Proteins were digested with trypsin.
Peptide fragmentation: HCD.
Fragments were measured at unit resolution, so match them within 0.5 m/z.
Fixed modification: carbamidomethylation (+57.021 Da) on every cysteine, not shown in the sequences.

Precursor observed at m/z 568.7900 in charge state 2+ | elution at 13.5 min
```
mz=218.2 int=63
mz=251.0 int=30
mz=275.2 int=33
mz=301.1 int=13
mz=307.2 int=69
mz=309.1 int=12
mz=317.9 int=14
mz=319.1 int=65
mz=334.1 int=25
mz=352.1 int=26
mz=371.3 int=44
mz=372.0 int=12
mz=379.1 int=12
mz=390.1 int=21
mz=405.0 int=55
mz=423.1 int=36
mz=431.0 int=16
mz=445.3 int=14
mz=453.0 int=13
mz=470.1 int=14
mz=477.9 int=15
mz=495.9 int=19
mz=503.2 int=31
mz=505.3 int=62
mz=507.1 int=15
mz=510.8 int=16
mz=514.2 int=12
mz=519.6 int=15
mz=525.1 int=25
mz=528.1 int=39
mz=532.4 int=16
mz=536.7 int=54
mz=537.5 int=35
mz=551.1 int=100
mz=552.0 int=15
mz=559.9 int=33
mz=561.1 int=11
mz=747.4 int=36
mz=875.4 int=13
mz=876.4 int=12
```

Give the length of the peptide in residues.
Residue count: 10.

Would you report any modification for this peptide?
Yes, oxidation on M1.

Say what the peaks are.
y2 +KK	275.2
y4 +GL	445.3
y5 +S	532.4
y7 +SQ	747.4
y8 +Q	875.4
b3 +M(ox)NQ	390.1
precursor-H2O++	559.9

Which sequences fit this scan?
M(ox)NQSQSGLKK, 99%

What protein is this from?
Gamma-aminobutyric acid permease (gabP, P46349), residues 1 to 10.

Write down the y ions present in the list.
y2, y4, y5, y7 and y8.

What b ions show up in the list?
b3.